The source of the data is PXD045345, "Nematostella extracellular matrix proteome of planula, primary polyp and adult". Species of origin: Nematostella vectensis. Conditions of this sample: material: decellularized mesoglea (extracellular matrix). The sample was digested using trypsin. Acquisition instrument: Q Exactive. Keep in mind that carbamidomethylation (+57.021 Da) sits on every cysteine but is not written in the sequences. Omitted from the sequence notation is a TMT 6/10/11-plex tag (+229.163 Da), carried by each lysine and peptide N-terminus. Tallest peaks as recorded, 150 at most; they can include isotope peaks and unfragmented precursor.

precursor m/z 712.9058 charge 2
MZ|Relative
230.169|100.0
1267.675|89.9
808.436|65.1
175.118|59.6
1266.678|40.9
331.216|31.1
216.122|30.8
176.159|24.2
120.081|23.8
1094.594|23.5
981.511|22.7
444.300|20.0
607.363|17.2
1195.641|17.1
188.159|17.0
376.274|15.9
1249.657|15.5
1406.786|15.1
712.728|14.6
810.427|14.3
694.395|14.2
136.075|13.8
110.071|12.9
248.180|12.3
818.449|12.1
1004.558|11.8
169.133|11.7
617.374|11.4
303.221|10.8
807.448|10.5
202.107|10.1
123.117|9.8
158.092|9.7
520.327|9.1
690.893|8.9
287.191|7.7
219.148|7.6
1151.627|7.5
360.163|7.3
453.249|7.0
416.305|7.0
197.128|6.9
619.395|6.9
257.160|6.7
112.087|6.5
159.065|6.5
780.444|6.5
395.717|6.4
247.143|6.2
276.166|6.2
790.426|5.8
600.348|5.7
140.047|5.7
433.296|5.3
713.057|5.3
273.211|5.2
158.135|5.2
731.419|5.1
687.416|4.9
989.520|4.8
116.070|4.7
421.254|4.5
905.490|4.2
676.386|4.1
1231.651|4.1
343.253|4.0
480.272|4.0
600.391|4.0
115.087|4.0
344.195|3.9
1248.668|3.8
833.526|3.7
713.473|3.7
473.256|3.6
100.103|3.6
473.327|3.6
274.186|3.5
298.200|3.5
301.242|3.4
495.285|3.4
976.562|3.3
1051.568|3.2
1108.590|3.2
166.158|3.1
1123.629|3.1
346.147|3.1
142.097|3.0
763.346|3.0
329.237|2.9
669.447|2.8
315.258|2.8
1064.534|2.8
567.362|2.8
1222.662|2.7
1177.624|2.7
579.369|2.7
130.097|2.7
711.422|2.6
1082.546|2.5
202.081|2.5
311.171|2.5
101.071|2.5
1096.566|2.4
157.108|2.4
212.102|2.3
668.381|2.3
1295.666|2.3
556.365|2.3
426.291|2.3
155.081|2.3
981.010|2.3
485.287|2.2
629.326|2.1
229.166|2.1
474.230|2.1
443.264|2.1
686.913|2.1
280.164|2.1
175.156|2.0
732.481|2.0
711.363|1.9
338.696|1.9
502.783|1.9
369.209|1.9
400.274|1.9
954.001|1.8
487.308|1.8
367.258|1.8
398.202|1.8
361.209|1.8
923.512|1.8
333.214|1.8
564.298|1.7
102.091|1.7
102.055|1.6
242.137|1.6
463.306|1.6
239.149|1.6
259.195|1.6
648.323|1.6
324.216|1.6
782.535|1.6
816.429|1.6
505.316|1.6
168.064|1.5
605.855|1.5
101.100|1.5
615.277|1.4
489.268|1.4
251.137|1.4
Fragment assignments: y1 +R (175.118), y2 +V (274.186), y3 +F (421.254), y4 +V (520.327), y5 +P (617.374), y6 +N (731.419), y7 +S (818.449), y8 +Y (981.511), y9 +L (1094.594), b1 +T (331.216), b2 +L (444.300), b3 +Y (607.363), b4 +S (694.395), b5 +N (808.436), b6 +P (905.490), b7 +V (1004.558), b8 +F (1151.627), y1-H2O (157.108), y1-NH3 (158.092), y2-NH3 (257.160), y5-NH3 (600.348), b2-H2O (426.291), b4-H2O (676.386), b5-H2O (790.426), a1 (303.221), a2 (416.305), a3 (579.369), a5 (780.444), a7 (976.562), a8 (1123.629), internal NPV (311.171), internal PVF (344.195), internal SNPV (398.202), internal PVFV (443.264), immonium R-NH3 (112.087), immonium F (120.081), immonium Y (136.075), whole tag (230.169)
Peptide: TLYSNPVFVR, probability 99%
PTMs: only the fixed ones
Molecular formula: C64[13C]4H106N15[15N]O17
Calculated monoisotopic mass: 1423.8026 Da
Mass error: -3.9 ppm
Matched intensity: 45%
Species: Nematostella vectensis
Neutral mass: 1423.797 Da
Order not fixed by the main ion series: none